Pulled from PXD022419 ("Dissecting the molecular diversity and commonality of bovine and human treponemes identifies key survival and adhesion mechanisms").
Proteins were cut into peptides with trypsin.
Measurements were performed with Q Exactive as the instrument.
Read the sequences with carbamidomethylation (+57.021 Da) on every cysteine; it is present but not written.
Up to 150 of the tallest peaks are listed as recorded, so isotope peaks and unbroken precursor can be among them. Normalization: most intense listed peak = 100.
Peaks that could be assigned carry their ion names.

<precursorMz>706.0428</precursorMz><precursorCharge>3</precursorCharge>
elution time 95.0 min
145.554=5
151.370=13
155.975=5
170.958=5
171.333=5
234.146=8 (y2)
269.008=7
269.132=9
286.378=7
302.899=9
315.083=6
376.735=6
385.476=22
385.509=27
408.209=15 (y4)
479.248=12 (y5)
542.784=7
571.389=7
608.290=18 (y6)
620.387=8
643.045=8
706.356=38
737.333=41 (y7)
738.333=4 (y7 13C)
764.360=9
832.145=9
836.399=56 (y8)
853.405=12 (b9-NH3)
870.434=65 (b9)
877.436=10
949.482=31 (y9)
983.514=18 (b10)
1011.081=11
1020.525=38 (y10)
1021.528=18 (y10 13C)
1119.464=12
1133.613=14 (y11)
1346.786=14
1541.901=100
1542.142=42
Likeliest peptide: VGNDTALAQIIALVEEASSSK
Posterior probability: 0.99
PTMs: none
Calculated monoisotopic mass: 2115.1059 Da
Precursor mass error: +0.3 ppm
Share of listed intensity explained: 47%
Cleavages seen: 10 of 20
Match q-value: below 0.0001
Precursor neutral mass: 2115.107 Da
Residues the ladder does not order: V1-Q9, S20-K21